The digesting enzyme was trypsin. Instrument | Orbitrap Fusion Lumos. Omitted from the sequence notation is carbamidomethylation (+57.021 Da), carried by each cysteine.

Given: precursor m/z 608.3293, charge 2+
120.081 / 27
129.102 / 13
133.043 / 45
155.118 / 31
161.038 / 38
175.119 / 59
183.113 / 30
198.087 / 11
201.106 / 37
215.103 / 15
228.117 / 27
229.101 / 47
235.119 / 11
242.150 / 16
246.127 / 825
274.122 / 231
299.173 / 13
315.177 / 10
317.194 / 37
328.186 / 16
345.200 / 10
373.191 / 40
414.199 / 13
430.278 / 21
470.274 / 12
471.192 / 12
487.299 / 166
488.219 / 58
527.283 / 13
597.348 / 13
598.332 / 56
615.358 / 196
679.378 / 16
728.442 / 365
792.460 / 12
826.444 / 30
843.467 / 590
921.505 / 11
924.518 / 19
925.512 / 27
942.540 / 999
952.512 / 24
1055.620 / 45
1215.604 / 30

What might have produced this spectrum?
1) CIVDLQGLAAR | 99%

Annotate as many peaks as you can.
133.04: a1
175.12: y1
215.10: internal-VD
242.15: internal-LQ
246.13: a2
274.12: b2
299.17: internal-LQG
317.19: y3
328.19: internal-IVD
345.20: a3
373.19: b3
414.20: internal-DLQG
430.28: y4
470.27: y5-NH3
487.30: y5
488.22: b4
598.33: y6-NH3
615.36: y6
728.44: y7
826.44: y8-NH3
843.47: y8
925.51: y9-NH3
942.54: y9
1055.62: y10

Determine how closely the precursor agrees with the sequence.
Since the calculated m/z is 608.3293, the error works out to -0.1 ppm.